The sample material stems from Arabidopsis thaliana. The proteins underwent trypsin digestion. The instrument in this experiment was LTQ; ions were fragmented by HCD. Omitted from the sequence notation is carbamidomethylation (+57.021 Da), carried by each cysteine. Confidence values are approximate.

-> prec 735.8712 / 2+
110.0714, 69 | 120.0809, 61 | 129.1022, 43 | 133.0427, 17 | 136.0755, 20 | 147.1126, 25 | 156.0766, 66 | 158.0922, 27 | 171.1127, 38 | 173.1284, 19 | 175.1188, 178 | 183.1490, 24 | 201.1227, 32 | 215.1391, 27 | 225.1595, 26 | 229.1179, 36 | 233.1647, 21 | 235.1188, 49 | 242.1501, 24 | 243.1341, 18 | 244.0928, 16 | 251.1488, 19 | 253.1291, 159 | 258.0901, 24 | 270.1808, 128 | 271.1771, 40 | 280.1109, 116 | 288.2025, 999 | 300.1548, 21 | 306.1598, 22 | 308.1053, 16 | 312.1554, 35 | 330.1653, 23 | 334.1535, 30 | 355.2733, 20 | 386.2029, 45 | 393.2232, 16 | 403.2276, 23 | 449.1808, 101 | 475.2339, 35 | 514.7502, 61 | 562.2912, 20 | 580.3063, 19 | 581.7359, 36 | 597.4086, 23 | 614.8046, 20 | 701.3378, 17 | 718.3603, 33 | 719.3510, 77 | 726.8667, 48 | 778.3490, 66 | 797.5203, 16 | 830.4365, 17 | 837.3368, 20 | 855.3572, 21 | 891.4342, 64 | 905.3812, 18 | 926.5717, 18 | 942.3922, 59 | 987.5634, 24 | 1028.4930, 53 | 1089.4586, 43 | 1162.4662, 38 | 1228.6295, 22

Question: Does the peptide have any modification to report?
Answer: Nope.

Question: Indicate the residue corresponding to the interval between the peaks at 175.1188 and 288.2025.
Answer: With a residue mass of 113.0841, leucine or isoleucine (L/I) matches the gap of 113.0837.

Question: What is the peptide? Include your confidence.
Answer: ELSIHLSNCELR, probability 0.99

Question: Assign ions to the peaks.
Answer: 110.07 = imm H, 133.04 = imm C(cam), 158.09 = y1-17, 173.13 = int(LS-28), 175.12 = y1, 201.12 = int(LS), 215.14 = a2, 243.13 = b2, 251.15 = int(IH), 271.18 = y2-17, 288.20 = y2, 312.16 = b3-18, 330.17 = b3, 514.75 = y8^2, 580.31 = b5, 614.80 = y10^2, 726.87 = precursor-18^2, 778.35 = y6, 891.43 = y7, 1028.49 = y8

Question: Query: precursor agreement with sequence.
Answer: The calculated m/z comes out at 735.8721, for an error of -1.2 ppm.